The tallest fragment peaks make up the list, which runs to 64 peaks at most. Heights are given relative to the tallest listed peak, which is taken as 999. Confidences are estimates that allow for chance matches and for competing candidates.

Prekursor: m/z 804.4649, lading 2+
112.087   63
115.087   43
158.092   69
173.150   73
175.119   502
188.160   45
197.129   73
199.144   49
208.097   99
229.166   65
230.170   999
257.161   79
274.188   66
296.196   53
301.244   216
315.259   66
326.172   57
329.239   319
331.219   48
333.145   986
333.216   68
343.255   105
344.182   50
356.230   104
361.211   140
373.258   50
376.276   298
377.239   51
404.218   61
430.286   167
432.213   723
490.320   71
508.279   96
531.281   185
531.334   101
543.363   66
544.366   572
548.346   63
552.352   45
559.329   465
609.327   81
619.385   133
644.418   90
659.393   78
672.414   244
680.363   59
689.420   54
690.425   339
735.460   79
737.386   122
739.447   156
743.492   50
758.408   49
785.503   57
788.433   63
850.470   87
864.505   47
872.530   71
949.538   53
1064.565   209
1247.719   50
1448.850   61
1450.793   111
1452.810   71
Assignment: [TMT6plex]-MFTAGIVDPAK[TMT6plex]
Conf.: secure
PTMs: a TMT 6/10/11-plex tag on the N-terminus and a TMT 6/10/11-plex tag on K11 | Calculated mass: 1606.9158 Da | Mass error: -0.4 ppm | From protein: Chaperonin GroEL (groEL, P22879) | Position in protein: 488-498 | Taxon: Synechococcus elongatus
What each peak is: y1 376.276, y3 544.366, y4 659.393, y10 1247.719, b1 361.211, b2 508.279, b3 609.327, b4 680.363, b5 737.386, b6 850.470, b7 949.538, b8 1064.565, y2-NH3 430.286, a1 333.216, intact tag 230.170

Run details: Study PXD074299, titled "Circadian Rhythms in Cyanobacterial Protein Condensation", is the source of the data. In terms of species, the sample is from Synechococcus elongatus PCC 7942 = FACHB-805. Sample details: strain: PCC 7942; time: dusk; extract: insoluble pellet fraction. For digestion, trypsin was used. Mass spectrometer: Orbitrap Fusion Lumos. Fragmentation method: HCD.